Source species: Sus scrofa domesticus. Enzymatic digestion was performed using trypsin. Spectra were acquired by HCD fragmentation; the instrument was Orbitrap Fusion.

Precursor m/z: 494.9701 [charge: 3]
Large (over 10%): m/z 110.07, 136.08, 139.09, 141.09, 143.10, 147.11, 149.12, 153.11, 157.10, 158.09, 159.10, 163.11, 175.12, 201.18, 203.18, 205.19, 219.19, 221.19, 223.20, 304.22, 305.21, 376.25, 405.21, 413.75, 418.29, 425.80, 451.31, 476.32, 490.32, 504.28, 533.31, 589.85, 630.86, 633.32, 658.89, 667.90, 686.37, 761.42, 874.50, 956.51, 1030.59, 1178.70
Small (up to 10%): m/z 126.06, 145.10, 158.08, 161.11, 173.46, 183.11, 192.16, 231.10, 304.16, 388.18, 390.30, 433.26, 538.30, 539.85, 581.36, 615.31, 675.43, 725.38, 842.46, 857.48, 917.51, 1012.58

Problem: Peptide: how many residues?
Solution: Peptide length = 7 residues.

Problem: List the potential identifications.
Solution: [iTRAQ8plex]-IK[iTRAQ8plex]EVTER (0.99)

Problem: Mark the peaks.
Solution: 175.12: y1 | 304.16: y2 | 405.21: y3 | 504.28: y4 | 633.32: y5 | 533.31: y6^2 | 418.29: b1 | 425.80: b2^2 | 490.32: b3^2 | 539.85: b4^2 | 158.09: y1-17 | 388.18: y3-17 | 615.31: y5-18 | 390.30: a1

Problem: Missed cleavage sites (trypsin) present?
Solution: n = 1; after K2.

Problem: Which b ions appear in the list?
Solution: b1, b2, b3 and b4.